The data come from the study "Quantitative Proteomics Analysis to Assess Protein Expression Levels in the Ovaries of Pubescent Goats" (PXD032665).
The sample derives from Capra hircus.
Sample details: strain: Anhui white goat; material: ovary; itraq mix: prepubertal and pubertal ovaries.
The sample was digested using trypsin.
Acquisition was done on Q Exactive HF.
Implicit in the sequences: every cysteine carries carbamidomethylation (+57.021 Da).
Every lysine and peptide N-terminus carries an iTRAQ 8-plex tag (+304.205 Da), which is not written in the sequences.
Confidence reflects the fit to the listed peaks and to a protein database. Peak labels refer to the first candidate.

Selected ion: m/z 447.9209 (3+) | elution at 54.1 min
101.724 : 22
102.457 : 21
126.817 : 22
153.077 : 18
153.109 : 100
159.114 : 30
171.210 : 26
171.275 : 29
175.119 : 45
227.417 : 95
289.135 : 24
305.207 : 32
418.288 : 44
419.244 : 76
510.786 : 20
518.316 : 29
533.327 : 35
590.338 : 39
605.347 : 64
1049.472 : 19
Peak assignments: [(175.12, "y1+"), (419.24, "y3+"), (518.32, "y4+"), (605.35, "y5+"), (533.33, "b2+"), (590.34, "b3+"), (289.14, "y2-NH3+")]
Proposed peptide: LDGFSVLMR (99%)
Modified residues: only the fixed ones
Precursor error: -1.5 ppm
Bonds covered: 6 of 8
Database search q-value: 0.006
Observed mass: 1340.741 Da